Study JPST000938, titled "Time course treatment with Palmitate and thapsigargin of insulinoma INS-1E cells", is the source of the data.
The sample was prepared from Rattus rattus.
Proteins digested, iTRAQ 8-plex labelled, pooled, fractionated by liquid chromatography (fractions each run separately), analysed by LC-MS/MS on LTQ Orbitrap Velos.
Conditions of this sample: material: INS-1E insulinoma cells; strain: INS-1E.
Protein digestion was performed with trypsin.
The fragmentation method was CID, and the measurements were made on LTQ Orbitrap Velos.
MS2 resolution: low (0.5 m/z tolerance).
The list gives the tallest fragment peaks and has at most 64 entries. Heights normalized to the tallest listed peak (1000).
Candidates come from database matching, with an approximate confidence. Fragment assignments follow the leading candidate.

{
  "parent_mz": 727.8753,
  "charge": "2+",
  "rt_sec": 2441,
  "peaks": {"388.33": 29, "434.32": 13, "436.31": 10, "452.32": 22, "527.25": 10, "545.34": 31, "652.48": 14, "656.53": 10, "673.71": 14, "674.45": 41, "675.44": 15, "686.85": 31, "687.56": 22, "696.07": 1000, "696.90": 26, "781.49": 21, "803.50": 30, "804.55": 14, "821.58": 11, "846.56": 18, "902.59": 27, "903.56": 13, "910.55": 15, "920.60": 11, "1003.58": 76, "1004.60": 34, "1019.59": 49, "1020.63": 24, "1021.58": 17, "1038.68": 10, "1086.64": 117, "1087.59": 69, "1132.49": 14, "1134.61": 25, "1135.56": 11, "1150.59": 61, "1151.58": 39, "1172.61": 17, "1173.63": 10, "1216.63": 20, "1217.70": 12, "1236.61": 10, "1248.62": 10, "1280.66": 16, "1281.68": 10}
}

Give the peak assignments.
545.34 y4, 674.45 y5 +E, 803.50 y6 +E, 902.59 y7 +V, 1003.58 y8 +T, 452.32 b1 +(itraq8)-M(ox), 781.49 b4 +TVE, 910.55 b5 +E, 1280.66 b8 +QLE, 1134.61 b7-NH3, 675.44 y5 isotope, 804.55 y6 isotope, 903.56 y7 isotope, 1004.60 y8 isotope, 1135.56 b7-NH3 isotope, 1281.68 b8 isotope

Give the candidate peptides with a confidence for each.
(itraq8)-M(ox)TVEEQLER (high, 99%)

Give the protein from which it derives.
Pleckstrin homology domain containing A5 (Plekha5, E9PTG5, Rattus norvegicus), residues 1065 to 1073.